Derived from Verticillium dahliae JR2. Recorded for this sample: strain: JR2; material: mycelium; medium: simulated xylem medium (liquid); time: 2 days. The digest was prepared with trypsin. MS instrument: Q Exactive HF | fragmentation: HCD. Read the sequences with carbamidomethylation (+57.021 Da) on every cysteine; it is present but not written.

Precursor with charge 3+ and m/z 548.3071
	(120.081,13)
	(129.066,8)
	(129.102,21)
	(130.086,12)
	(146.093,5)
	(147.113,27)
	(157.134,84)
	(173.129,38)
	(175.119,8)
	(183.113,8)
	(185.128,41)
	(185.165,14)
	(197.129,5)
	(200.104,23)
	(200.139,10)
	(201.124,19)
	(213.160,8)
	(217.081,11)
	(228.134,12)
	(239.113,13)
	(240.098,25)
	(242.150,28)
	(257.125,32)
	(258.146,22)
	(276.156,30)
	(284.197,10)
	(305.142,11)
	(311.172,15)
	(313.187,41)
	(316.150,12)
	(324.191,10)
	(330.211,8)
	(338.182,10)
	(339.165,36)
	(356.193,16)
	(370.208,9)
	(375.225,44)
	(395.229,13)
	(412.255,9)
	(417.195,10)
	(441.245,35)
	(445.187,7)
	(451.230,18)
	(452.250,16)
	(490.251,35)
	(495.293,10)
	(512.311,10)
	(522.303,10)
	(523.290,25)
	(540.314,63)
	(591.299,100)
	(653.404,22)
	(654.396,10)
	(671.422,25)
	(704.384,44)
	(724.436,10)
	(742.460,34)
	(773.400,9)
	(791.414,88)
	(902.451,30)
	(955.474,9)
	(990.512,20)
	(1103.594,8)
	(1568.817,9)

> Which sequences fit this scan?
ALQQVLAQSITDVEK (0.99)

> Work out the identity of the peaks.
y_1 at 147.11, y_2 at 276.16, y_3 at 375.23, y_4 at 490.25, y_5 at 591.30, y_6 at 704.38, y_7 at 791.41, y_9 at 990.51, y_10 at 1103.59, b_2 at 185.13, b_3 at 313.19, b_4 at 441.25, b_5 at 540.31, b_6 at 653.40, b_7 at 724.44, y_1-H2O at 129.10, y_1-NH3 at 130.09, y_2-H2O at 258.15, y_7-H2O at 773.40, y_8-NH3 at 902.45, b_5-H2O at 522.30, b_5-NH3 at 523.29, a_2 at 157.13, SI-CO internal at 173.13, SI-H2O internal at 183.11, VL-CO internal at 185.17, AQ internal at 200.10, QV-CO internal at 200.14, SI internal at 201.12, VL internal at 213.16, TD internal at 217.08, QV internal at 228.13, LQ internal at 242.15, QQ internal at 257.13, VLA internal at 284.20, TDV internal at 316.15, QQV internal at 356.19, LQQ internal at 370.21, QVLA internal at 412.26, SITD internal at 417.20

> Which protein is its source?
ATP synthase subunit 4 (BJF96_g2123, A0A2J8DAR9), residues 222 to 236.

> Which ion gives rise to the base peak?
The signal at m/z 591.299 is annotated y_5: the last 5 residues (TDVEK), charge 1+.

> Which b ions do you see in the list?
b2, b3, b4, b5, b6 and b7.

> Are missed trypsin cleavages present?
Zero.